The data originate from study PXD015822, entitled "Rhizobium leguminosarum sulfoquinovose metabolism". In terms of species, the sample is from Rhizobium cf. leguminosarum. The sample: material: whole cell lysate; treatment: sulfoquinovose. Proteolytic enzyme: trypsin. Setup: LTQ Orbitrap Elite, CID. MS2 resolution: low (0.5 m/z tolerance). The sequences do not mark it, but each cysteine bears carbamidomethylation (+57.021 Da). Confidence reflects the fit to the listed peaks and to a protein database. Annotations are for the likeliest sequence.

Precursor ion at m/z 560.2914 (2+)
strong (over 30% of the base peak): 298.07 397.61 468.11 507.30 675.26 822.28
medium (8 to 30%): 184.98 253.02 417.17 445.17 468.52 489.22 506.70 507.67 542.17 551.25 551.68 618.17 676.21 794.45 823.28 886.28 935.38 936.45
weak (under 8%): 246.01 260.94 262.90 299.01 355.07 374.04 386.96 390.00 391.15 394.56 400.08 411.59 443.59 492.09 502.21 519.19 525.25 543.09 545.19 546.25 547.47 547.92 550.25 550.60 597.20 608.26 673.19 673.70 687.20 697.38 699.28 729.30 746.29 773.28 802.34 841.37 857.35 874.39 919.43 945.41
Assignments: y2 +AR 246.01 | y3 +Q 374.04 | y4 +D 489.22 | y5 +E 618.17 | y6 +G 675.26 | y7 +F 822.28 | y7++ 411.59 | y8 +L 935.38 | y8++ 468.11 | b2 +AL 184.98 | b3 +L 298.07 | b4 +F 445.17 | b5 +G 502.21 | b7 +ED 746.29 | b8 +Q 874.39 | b9 +A 945.41 | b8-NH3 857.35 | a4 417.17 | parent-H2O++ 551.25 | y6 M+1 676.21 | y7 M+1 823.28 | y8 M+1 936.45
First choice: ALLFGEDQAR (confidence 99%)
Calculated monoisotopic mass: 1118.5720 Da | Precursor error: -3.4 ppm | Matched intensity: 60% | Bonds covered: 8 of 9 | Neutral mass: 1118.568 Da | Residues the ladder does not order: A1-L2